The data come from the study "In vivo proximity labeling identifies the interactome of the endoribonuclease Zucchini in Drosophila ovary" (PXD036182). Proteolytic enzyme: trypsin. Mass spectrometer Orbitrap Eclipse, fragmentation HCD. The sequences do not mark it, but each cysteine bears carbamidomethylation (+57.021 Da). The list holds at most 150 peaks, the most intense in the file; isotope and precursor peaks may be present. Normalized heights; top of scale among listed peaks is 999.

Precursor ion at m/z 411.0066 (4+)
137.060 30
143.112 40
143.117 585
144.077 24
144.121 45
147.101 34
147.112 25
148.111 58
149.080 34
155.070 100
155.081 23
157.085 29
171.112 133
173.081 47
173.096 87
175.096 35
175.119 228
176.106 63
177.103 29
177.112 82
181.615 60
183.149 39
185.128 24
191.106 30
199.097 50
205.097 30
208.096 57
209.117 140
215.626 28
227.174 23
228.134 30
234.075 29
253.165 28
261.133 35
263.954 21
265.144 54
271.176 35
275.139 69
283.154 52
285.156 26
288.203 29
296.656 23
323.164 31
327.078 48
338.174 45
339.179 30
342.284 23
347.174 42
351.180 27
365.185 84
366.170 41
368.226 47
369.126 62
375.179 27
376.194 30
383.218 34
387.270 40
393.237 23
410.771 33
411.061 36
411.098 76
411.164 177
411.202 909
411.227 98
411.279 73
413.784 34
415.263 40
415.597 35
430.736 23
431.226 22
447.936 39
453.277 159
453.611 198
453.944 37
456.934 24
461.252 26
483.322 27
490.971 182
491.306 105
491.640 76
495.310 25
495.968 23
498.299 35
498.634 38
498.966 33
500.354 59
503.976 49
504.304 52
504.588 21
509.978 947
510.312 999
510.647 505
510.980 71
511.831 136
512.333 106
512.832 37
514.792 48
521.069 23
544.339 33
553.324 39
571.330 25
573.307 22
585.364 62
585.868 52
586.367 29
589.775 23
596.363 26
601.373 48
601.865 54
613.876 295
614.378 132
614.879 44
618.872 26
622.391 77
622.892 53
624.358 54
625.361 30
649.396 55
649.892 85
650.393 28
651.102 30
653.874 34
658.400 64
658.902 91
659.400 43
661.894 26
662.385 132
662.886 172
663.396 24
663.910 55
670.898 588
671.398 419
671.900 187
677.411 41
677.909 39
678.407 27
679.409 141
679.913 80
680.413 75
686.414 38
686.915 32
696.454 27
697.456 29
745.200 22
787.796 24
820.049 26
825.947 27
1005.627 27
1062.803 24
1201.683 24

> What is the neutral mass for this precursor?
1639.997 Da = 4 × (m/z − 1.00728).

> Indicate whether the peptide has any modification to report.
No, none.

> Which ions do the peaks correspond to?
y1 +R (175.119) | y2 +L (288.203) | y3 +V (387.270) | y4 +L (500.354) | y7++ +IGR (413.784) | y11++ (622.391) | y11+++ (415.263) | y12++ +N (679.409) | y12+++ (453.277) | y13+++ +I (490.971) | y14+++ +G (509.978) | b2 +IG (171.112) | b11++ (571.330) | b13++ +LV (677.411) | y2-NH3 (271.176) | y4-NH3 (483.322) | y6-NH3 (696.454) | y9-NH3++ (511.831) | y10-NH3++ (585.364) | y11-NH3++ (613.876) | y12-NH3++ (670.898) | b12-H2O++ (618.872) | a2 (143.117) | int. GF-CO (177.103) | int. GF (205.097) | int. IN (228.134) | int. GIN (285.156) | a2 13C (144.121) | y11+++ 13C (415.597) | y12+++ 13C (453.611) | y12+++ 13C2 (453.944) | y13+++ 13C (491.306) | y13+++ 13C2 (491.640) | y14+++ 13C (510.312) | y14+++ 13C2 (510.647) | y14+++ 13C3 (510.980) | y9-NH3++ 13C (512.333) | y9-NH3++ 13C2 (512.832) | y10-NH3++ 13C (585.868) | y10-NH3++ 13C2 (586.367) | y11-NH3++ 13C (614.378) | y11-NH3++ 13C2 (614.879) | y11++ 13C (622.892) | y12-NH3++ 13C (671.398) | y12-NH3++ 13C2 (671.900) | b13++ 13C (677.909) | b13++ 13C2 (678.407) | y12++ 13C (679.913) | y12++ 13C2 (680.413)

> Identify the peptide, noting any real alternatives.
1. IGINGFGRIGRLVLR (prob. 99%)

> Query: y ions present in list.
y1, y2, y3, y4, y7, y11, y12, y13 and y14.